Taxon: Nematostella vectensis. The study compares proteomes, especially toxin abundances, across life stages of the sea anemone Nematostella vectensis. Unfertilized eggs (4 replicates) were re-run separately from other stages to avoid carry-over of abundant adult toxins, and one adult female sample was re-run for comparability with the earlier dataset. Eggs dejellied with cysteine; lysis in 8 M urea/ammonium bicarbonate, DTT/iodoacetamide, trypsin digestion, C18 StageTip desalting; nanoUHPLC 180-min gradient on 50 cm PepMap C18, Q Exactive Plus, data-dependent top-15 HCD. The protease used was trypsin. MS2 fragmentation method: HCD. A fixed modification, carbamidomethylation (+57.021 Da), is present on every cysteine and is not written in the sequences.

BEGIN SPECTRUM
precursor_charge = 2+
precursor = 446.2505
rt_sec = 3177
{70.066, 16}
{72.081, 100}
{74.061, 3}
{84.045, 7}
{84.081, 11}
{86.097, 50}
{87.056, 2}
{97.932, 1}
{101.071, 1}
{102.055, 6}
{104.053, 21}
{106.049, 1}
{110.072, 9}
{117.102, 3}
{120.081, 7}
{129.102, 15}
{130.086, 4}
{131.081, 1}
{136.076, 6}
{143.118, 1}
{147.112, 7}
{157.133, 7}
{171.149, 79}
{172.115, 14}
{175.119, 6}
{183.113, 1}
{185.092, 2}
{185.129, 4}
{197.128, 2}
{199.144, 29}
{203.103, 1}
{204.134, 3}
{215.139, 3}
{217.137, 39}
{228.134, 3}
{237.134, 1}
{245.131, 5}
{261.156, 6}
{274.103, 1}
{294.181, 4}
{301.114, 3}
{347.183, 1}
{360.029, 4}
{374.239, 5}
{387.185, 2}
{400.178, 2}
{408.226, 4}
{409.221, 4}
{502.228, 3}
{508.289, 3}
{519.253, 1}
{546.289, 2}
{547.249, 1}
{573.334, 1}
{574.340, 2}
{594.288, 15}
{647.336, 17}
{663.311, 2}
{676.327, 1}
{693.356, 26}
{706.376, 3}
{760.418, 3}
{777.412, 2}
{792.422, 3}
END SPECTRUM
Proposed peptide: VVVGENFK (0.99)
Mods: none; Molecular formula: C41H66N10O12; Monoisotopic mass: 890.4862 Da; Explained intensity: 55%; Bonds covered: 6 of 7; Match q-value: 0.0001; Species: Nematostella vectensis
Peak labels: 72.081 (immonium V); 171.149 (a_2); 199.144 (b_2); 693.356 (y_6); 594.288 (y_5); 129.102 (y_1-H2O); 84.081 (immonium K-NH3); 147.112 (y_1); 84.045 (immonium E-H2O); 120.081 (immonium F); 102.055 (immonium E); 408.226 (y_3); 130.086 (y_1-NH3); 294.181 (y_2); 301.114 (GEN internal); 792.422 (y_7); 87.056 (immonium N); 347.183 (y_6²⁺); 519.253 (y_4-H2O); 676.327 (y_6-NH3)